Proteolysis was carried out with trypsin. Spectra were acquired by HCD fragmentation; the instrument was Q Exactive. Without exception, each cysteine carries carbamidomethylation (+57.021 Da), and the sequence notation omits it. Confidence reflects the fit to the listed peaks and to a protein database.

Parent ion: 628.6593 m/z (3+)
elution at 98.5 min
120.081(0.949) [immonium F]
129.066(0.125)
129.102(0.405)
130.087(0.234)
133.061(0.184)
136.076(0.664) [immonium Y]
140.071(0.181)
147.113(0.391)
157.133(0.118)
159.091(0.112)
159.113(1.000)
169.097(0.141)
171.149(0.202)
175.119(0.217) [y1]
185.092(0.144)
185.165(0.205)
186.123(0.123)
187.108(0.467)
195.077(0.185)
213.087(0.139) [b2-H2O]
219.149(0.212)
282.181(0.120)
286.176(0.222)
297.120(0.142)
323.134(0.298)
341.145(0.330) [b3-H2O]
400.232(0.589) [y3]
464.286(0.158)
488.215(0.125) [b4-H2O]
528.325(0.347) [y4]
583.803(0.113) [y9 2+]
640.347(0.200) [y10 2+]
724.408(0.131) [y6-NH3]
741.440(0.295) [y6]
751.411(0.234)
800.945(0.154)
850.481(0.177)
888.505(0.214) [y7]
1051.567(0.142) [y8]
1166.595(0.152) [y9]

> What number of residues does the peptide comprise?
Number of residues: 15.

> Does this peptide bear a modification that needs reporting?
Negative.

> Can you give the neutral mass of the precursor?
The expression (m/z − 1.00728) × 3 evaluates to 1882.956 Da.

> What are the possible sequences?
ETQFVLDYFNVKPQR - high

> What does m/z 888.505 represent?
The ion y7 gives the peak at m/z 888.505; it corresponds to the last 7 residues (FNVKPQR), charge 1+.

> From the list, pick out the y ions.
y1, y3, y4, y6, y7, y8, y9 and y10.

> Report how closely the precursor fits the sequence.
The expected m/z is 628.6599, making the error -0.9 ppm.